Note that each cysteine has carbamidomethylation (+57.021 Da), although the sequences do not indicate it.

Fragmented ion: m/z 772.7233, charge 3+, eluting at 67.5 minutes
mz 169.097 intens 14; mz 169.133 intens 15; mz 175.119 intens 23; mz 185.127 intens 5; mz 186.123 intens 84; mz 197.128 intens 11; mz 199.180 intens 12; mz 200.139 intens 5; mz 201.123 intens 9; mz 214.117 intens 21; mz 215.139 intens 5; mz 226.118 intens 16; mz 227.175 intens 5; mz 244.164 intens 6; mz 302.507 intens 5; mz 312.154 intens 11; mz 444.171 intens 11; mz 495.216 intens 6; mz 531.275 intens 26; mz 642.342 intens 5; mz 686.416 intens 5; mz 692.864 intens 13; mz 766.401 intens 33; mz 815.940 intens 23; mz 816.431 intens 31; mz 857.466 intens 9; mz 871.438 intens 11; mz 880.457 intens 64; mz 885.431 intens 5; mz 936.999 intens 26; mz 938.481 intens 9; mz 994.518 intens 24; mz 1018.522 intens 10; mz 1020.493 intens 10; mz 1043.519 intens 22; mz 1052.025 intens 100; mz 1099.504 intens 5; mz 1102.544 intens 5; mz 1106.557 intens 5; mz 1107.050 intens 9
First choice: NVDDIEVFTHTNDTLASLRR, probability 90%
PTMs: none | Chemical formula: C98H158N30O35 | Mass error: -1.1 ppm | Matched intensity: 67% | Bonds covered: 9 of 19 | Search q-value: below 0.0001 | Neutral mass: 2315.148 Da | Residues the ladder does not order: N1-V2, H10-R19
Peak identities: 1052.025 y18^2+ | 186.123 a2 | 880.457 y15^2+ | 766.401 y13^2+ | 936.999 y16^2+ | 994.518 y17^2+ | 175.119 y1 | 815.940 y14^2+ | 1043.519 y18-NH3^2+ | 214.117 b2 | 692.864 y12^2+ | 197.128 int(TL-H2O) | 444.171 b4 | 201.123 int(SL) | 642.342 y11^2+ | 215.139 int(TL) | 185.127 int(LA)

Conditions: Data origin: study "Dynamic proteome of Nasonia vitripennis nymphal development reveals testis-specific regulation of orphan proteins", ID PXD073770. Sample organism: Nasonia vitripennis. The sample was digested using trypsin. Measurements were performed with Q Exactive HF as the instrument.